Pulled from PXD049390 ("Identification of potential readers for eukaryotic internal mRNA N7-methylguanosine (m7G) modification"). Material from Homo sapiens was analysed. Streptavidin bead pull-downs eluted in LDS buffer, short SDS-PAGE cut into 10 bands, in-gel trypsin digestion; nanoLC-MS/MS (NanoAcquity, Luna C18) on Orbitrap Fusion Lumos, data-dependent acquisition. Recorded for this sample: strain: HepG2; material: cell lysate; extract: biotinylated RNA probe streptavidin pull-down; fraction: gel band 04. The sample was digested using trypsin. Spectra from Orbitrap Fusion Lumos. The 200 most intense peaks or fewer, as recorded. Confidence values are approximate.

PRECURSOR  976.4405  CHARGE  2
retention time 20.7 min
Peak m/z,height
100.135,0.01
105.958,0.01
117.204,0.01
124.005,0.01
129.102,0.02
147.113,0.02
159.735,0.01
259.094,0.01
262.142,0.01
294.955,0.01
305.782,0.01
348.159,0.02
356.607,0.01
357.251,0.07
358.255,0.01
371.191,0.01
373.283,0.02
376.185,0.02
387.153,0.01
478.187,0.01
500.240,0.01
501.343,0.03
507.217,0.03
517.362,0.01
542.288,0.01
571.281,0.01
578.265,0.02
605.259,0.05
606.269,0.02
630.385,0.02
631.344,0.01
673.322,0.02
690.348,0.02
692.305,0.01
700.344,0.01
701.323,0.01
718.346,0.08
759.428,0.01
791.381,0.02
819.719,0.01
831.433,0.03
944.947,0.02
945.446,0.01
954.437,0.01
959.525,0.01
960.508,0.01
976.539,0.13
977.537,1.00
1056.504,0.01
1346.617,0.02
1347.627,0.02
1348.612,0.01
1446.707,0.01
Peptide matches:
1. KC[+57.0215]M[+15.9949]AVYQTYVNAMNDK (confident)
PTMs: carbamidomethylation on C2 and oxidation on M3
Formula: C82H130N22O27S3
Calculated monoisotopic mass: 1950.8638 Da
Error: +1.4 ppm
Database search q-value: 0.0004
Source protein: Cleavage and polyadenylation specificity factor subunit 3 (CPSF3, Q9UKF6)
Organism: Homo sapiens
Measured neutral mass: 1950.866 Da
Residues the ladder does not order: K1-V5, Y6-T8
Peak labels: y1 = 147.11 | y2 = 262.14 | y3 = 376.19 | y4 = 507.22 | y5 = 578.27 | y6 = 692.31 | y7 = 791.38 | y8 = 954.44 | y11 = 1346.62 | y1-H2O = 129.10 | y11 M+1 = 1347.63